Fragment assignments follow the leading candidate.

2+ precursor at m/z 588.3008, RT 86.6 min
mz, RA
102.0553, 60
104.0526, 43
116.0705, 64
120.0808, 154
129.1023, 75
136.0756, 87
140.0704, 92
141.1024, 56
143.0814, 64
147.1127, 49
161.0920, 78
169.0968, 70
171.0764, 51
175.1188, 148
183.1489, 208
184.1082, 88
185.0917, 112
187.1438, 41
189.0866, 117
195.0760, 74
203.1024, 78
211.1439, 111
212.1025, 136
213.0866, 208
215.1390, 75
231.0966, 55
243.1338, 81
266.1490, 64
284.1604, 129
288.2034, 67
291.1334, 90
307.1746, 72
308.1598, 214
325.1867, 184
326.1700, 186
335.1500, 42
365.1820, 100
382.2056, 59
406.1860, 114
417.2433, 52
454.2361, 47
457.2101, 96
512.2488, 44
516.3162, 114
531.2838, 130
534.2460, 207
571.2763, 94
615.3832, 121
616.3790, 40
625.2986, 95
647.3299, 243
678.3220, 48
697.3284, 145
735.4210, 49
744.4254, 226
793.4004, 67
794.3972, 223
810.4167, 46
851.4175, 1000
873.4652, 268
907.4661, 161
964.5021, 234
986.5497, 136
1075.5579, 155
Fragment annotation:
y1 175.1188
y2 335.1500
y3 406.1860
y4 534.2460
y5 647.3299
y6 794.3972
y7 851.4175
y8 964.5021
y9^2+ 531.2838
b2 212.1025
b3 325.1867
b4 382.2056
b2-NH3 195.0760
b3-H2O 307.1746
b3-NH3 308.1598
b4-NH3 365.1820
b5-NH3 512.2488
a2 184.1082
int. PL-CO 183.1489
int. PL 211.1439
imm. F 120.0808
Peptide matches:
1. NPLGFLQAC[Carbamidomethyl]R | firm
PTMs: carbamidomethylation on C9
Formula: C51H82N16O14S
Calculated monoisotopic mass: 1174.5917 Da
Precursor mass error: -4.0 ppm
Matched intensity: 48%
Cleavages seen: 9 of 9
Measured neutral mass: 1174.587 Da
Order not shown by the fragments: none
Likely interfering peptide: STLEEVVELR (2+), giving b2 189.0866, y2 288.2034, y3 417.2433, y4 516.3162, y5 615.3832, y6 744.4254, y7 873.4652, y8 986.5497

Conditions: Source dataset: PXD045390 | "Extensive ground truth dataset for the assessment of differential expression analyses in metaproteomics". Protein cleavage by trypsin. Instrument and fragmentation method: Orbitrap Exploris 480, HCD.